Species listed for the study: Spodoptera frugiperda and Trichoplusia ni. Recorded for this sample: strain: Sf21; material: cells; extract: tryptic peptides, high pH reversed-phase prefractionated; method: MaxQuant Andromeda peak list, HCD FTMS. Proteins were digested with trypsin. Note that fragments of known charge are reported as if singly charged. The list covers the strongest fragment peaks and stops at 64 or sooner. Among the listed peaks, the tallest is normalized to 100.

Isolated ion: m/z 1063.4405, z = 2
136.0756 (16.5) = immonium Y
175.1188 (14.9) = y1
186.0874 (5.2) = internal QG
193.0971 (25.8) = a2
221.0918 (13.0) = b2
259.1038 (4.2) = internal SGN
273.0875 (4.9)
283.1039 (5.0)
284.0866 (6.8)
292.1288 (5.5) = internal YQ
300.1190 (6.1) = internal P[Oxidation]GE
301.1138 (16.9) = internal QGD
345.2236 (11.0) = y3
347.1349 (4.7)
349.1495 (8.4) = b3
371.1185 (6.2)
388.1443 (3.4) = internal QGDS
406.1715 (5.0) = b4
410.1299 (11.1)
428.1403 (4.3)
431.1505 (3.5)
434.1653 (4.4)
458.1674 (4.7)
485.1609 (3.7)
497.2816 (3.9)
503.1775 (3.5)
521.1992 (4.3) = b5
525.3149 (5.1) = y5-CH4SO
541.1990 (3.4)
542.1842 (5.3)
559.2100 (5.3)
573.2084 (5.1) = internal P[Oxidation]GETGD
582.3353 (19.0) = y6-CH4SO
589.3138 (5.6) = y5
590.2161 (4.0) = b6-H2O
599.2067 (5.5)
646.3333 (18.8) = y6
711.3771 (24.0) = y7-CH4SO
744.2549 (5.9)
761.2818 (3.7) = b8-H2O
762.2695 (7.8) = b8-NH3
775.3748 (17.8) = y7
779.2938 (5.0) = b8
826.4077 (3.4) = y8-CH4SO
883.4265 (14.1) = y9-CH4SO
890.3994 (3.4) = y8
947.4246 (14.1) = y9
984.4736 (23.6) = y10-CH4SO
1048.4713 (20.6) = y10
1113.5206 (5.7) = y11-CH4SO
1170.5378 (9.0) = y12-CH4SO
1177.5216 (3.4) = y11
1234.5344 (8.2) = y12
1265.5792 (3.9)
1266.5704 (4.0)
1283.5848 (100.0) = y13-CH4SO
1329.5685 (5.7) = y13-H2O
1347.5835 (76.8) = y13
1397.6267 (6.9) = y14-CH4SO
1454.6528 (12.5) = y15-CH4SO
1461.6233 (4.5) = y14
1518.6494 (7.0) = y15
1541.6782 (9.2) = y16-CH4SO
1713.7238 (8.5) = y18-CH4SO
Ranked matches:
  GYQGDSGNP[Oxidation]GETGDEGPM[Oxidation]GIR, medium, 70%
Observed mass: 2124.866 Da